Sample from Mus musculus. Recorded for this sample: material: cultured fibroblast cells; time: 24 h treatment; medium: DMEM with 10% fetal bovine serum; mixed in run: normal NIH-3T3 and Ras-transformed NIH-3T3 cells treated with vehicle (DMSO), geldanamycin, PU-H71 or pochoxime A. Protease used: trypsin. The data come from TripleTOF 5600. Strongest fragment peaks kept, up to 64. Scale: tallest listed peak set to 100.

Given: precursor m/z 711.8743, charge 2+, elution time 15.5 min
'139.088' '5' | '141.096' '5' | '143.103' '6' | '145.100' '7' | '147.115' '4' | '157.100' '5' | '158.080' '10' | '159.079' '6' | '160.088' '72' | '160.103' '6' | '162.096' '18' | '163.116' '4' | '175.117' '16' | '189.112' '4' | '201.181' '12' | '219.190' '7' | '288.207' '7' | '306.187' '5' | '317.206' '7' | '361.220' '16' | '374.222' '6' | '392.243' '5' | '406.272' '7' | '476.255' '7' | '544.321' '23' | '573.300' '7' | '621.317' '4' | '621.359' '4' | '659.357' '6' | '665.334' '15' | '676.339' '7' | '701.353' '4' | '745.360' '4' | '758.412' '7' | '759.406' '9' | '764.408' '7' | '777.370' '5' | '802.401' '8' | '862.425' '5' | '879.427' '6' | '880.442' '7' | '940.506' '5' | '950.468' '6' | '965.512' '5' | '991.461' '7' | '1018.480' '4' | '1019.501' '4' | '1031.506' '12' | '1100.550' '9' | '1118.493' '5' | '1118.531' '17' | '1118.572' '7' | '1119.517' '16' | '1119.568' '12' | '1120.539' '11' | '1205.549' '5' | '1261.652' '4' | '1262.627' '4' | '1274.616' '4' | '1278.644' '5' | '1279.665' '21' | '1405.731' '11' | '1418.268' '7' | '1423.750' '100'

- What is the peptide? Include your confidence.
  (itraq8)-SGTDVDAANLR
Reliability: 99%

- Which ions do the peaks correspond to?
  y1 (175.117), y2 (288.207), b1 (392.243), y5 (544.321), y6 (659.357), b4 (665.334), y7 (758.412), b5 (764.408), b6 (879.427), b7 (950.468), y10 (1031.506), b9-NH3 (1118.531)

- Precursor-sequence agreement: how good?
  Calculated m/z 711.8781 implies an error of -5.4 ppm.